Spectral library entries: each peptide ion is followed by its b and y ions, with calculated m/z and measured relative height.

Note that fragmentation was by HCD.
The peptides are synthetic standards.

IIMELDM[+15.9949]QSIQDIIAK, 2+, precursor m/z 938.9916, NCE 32
1650.808 117 [y14]
1519.767 129 [y13]
1433.665 46 [b12]
1390.725 233 [y12]
1277.641 449 [y11]
1162.614 210 [y10]
1077.495 48 [b9]
1015.578 182 [y9]
990.463 43 [b8]
887.520 460 [y8]
862.405 41 [b7]
825.907 57 [y14++]
800.488 177 [y7]
715.370 68 [b6]
695.866 42 [y12++]
687.404 326 [y6]
639.324 39 [y11++]
600.343 51 [b5]
581.810 57 [y10++]
559.345 208 [y5]
487.258 414 [b4]
444.318 218 [y4]
358.216 196 [b3]
331.234 485 [y3]
227.175 999 [b2]
218.150 659 [y2]
147.113 262 [y1]

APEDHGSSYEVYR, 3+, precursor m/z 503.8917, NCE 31
1073.417 66 [b10]
960.442 223 [y8]
944.374 41 [b9]
903.421 165 [y7]
816.389 240 [y6]
781.311 73 [b8]
729.357 320 [y5]
719.815 999 [y12++]
694.279 41 [b7]
671.289 498 [y11++]
606.768 185 [y10++]
566.293 804 [y4]
549.254 214 [y9++]
537.212 53 [b10++]
437.251 653 [y3]
365.182 39 [y5++]
338.182 329 [y2]
175.119 174 [y1]
169.097 125 [b2]

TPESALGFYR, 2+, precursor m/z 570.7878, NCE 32
1039.521 105 [y9]
942.468 686 [y8]
813.425 999 [y7]
803.393 3 [b8]
726.393 335 [y6]
655.356 414 [y5]
599.304 17 [b6]
542.272 635 [y4]
520.264 751 [y9++]
486.219 53 [b5]
485.251 72 [y3]
415.182 56 [b4]
407.216 2 [y7++]
338.182 60 [y2]
328.150 129 [b3]
199.108 467 [b2]
175.119 88 [y1]

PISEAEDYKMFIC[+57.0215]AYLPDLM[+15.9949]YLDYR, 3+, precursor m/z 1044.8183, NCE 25
1818.808 25 [b15]
1708.771 23 [y13]
1548.740 37 [y12]
1479.668 27 [b24++]
1477.703 78 [y11]
1424.677 56 [b12]
1314.640 144 [y10]
1311.593 49 [b11]
1202.549 805 [b20++]
1201.556 999 [y9]
1164.524 37 [b10]
1104.503 45 [y8]
1033.484 47 [b9]
989.476 72 [y7]
966.450 95 [b16++]
911.431 53 [y14++]
909.907 210 [b15++]
905.389 85 [b8]
876.392 51 [y6]
828.376 168 [b14++]
792.857 36 [b13++]
742.325 80 [b7]
729.357 53 [y5]
712.842 14 [b12++]
657.824 85 [y10++]
656.300 34 [b11++]
627.298 82 [b6]
601.282 397 [y9++]
566.293 19 [y4]
498.256 62 [b5]
453.209 51 [y3]
427.219 62 [b4]
338.182 218 [y2]
298.176 49 [b3]
211.144 109 [b2]
175.119 32 [y1]

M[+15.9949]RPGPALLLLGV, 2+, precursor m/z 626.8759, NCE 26
965.560 850 [b9]
852.476 785 [b8]
739.392 233 [b7]
568.336 164 [b11++]
539.826 322 [b10++]
483.284 999 [b9++]
426.742 906 [b8++]
401.276 117 [y4]
370.200 231 [b7++]
288.192 231 [y3]
175.108 144 [y2]

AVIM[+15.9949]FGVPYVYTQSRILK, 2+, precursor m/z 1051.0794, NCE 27
1670.927 36 [y14]
1523.858 96 [y13]
1466.837 44 [y12]
1367.768 999 [y11]
1270.715 15 [y10]
1107.652 60 [y9]
1093.575 16 [b10]
1008.584 149 [y8]
994.507 42 [b9]
978.027 59 [b17++]
966.027 201 [y16++]
921.485 38 [b16++]
909.485 173 [y15++]
864.943 12 [b15++]
845.520 68 [y7]
835.967 78 [y14++]
831.443 13 [b8]
762.433 14 [y13++]
744.473 34 [y6]
734.391 441 [b7]
684.388 47 [y11++]
635.322 223 [b6]
616.414 33 [y5]
578.301 86 [b5]
529.382 13 [y4]
431.232 148 [b4]
284.197 72 [b3]
260.197 13 [y2]
171.113 18 [b2]
147.113 10 [y1]

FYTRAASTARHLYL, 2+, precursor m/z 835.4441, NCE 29
1125.580 389 [b10]
1102.600 969 [y10]
1031.563 480 [y9]
769.897 999 [b13++]
688.365 742 [b12++]
631.823 693 [b11++]
629.854 307 [y11++]
568.288 519 [b4]
563.294 819 [b10++]
545.308 724 [y4]

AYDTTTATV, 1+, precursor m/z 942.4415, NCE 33
825.362 24 [b8]
724.315 44 [b7]
653.278 71 [b6]
552.230 136 [b5]
492.266 19 [y5]
451.182 711 [b4]
391.219 24 [y4]
350.135 999 [b3]
290.171 54 [y3]
235.108 670 [b2]
219.134 314 [y2]
118.086 13 [y1]

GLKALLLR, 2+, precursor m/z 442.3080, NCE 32
713.503 337 [y6]
596.413 20 [b6]
585.408 999 [y5]
514.371 360 [y4]
483.329 17 [b5]
413.797 12 [y7++]
401.287 132 [y3]
370.245 95 [b4]
357.255 270 [y6++]
299.208 13 [b3]
288.203 42 [y2]
175.119 104 [y1]
171.113 36 [b2]

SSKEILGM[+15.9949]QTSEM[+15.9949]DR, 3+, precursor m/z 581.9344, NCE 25
1091.540 19 [b10]
1086.419 30 [y9]
990.492 76 [b9]
882.362 365 [y7]
862.434 191 [b8]
828.882 33 [y14++]
785.366 130 [y13++]
754.304 666 [y6]
721.319 18 [y12++]
715.398 284 [b7]
658.377 512 [b6]
656.797 36 [y11++]
653.256 999 [y5]
600.255 230 [y10++]
589.790 21 [b11++]
566.224 254 [y4]
546.274 370 [b10++]
545.293 359 [b5]
543.713 295 [y9++]
515.202 141 [y8++]
495.750 160 [b9++]
441.685 145 [y7++]
437.181 105 [y3]
432.209 141 [b4]
431.721 169 [b8++]
377.655 103 [y6++]
358.203 38 [b7++]
327.132 64 [y5++]
303.166 49 [b3]
290.146 54 [y2]
283.616 7 [y4++]
175.119 50 [y1]
175.071 56 [b2]

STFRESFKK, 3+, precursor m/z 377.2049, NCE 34
794.452 16 [y6]
708.331 27 [b6]
638.351 44 [y5]
621.299 182 [b5]
521.788 331 [y8++]
509.308 64 [y4]
492.257 169 [b4]
492.251 169 [b8++]
471.264 739 [y7++]
422.276 60 [y3]
397.730 93 [y6++]
311.153 14 [b5++]
275.208 247 [y2]
255.158 19 [y4++]
246.632 17 [b4++]
211.642 15 [y3++]
189.087 224 [b2]
147.113 999 [y1]

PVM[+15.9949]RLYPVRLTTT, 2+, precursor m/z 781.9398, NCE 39
1063.615 706 [y9]
950.531 782 [y8]
787.467 931 [y7]
776.412 167 [b6]
690.414 226 [y6]
613.349 93 [b5]
610.362 260 [y10++]
591.346 185 [y5]
500.265 81 [b4]
394.237 126 [y7++]
221.113 264 [y2]
197.128 999 [b2]
120.066 122 [y1]

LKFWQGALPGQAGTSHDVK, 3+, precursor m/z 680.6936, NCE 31
1337.681 42 [y14]
1226.668 21 [b11]
1209.622 38 [y12]
1096.538 689 [y11]
999.485 291 [y10]
944.535 703 [b8]
942.464 64 [y9]
899.947 51 [y17++]
897.950 43 [b17++]
831.451 421 [b7]
826.413 43 [y16++]
814.405 704 [y8]
760.414 44 [b6]
743.368 770 [y7]
733.373 44 [y15++]
686.347 172 [y6]
605.315 120 [y12++]
585.299 154 [y5]
548.773 999 [y11++]
500.246 83 [y10++]
498.267 123 [y4]
472.771 14 [b8++]
471.736 46 [y9++]
416.229 51 [b7++]
407.706 129 [y8++]
389.255 132 [b3]
372.188 55 [y7++]
361.208 85 [y3]
352.200 19 [b5++]
343.677 16 [y6++]
246.181 454 [y2]
242.186 213 [b2]
147.113 185 [y1]